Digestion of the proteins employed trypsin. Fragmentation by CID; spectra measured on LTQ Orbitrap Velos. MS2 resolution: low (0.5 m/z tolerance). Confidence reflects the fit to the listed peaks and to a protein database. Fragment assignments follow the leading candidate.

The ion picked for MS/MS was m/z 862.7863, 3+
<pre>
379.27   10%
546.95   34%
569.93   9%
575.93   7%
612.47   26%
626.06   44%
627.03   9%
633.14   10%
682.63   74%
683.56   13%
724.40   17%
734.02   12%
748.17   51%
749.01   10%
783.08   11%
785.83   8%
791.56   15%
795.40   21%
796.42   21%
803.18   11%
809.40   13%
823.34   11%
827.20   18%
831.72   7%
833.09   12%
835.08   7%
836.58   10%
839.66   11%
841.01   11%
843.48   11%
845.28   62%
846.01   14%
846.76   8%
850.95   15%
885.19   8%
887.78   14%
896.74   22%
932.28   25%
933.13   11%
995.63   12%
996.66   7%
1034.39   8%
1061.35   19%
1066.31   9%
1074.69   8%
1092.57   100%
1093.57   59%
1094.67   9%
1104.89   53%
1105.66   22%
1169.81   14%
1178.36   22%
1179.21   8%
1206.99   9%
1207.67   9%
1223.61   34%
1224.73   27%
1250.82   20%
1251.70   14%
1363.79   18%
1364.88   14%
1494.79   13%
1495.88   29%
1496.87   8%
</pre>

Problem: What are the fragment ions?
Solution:
y10: 1092.57
b13^2: 682.63
y10 iso1: 1093.57
b21^2: 1104.89
b14^2: 748.17
b12^2: 626.06
y10^2: 546.95
y11: 1223.61
y11 iso1: 1224.73
y11^2: 612.47
b18^2: 932.28
b17^2: 896.74
b22^2: 1178.36
b15^2: 796.42
y7: 795.40
b12: 1250.82
b20^2: 1061.35
b13: 1363.79
y6: 724.40
y22^3: 791.56
b13 iso1: 1364.88
b12 iso1: 1251.70
y15-18^2: 809.40
b14: 1494.79
y9: 995.63
y3: 379.27
b23^2: 1206.99
b16-17^2: 831.72

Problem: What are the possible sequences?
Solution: DVPEVLKGLDALIMPSIAEESFGR
Confidence in the match: very high, 99%
Lower-ranked matches: none

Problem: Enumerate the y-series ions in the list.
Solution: y3, y6, y7, y9, y10, y11 and y22.

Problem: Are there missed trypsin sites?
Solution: Missed after K7; count 1.

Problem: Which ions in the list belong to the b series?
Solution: b12, b13, b14, b15, b17, b18, b20, b21, b22 and b23.

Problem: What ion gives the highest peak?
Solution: Identity of m/z 1092.57: y10 - the last 10 residues (PSIAEESFGR), charge 1+.